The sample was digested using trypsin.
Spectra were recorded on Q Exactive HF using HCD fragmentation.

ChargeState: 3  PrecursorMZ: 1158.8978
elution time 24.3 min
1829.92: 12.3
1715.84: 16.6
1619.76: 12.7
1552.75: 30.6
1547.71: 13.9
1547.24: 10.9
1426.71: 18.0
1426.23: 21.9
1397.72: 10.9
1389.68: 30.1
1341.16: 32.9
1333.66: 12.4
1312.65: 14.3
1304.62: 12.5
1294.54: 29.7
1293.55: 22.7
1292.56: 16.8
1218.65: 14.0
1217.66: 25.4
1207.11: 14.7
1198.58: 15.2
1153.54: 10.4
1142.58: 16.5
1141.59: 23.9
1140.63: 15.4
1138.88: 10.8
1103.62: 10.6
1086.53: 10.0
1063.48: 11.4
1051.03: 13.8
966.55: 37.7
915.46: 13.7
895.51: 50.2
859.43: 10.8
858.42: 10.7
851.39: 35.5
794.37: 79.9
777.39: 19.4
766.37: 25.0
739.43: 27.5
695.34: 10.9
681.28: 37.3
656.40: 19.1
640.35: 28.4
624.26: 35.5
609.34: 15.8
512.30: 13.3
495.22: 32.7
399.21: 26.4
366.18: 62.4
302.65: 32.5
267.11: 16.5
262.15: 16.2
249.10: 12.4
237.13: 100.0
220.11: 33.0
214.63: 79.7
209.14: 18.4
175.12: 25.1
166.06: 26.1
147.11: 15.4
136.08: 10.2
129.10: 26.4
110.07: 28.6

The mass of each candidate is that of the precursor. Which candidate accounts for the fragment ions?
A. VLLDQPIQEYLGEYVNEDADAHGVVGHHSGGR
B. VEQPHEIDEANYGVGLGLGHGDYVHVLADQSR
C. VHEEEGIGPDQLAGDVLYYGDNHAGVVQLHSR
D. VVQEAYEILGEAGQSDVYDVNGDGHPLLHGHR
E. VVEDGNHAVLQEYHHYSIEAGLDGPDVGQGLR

Choice C (VHEEEGIGPDQLAGDVLYYGDNHAGVVQLHSR).

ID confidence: 99%
Explained peaks: b2 (237.13) | b7 (794.37) | b3 (366.18) | y8 (895.51) | y9 (966.55) | b6 (681.28) | b5 (624.26) | b8 (851.39) | y25++ (1341.16) | b4 (495.22) | y14 (1552.75) | y13 (1389.68) | imm(H) (110.07) | y5 (640.35) | y6 (739.43) | y3 (399.21) | y11 (1217.66) | y1 (175.12) | a7 (766.37) | y27++ (1426.23) | a2 (209.14) | y15 (1715.84) | internal HE (267.11) | y21++ (1142.58) | y2 (262.15) | y11++ (609.34) | y24++ (1312.65) | b15 (1547.71) | y4 (512.30) | y30++ (1619.76) | b12 (1304.62) | internal HE-H2O (249.10) | b10 (1063.48) | y26++ (1397.72) | y13++ (695.34) | y15++ (858.42) | y10 (1103.62) | imm(Y) (136.08)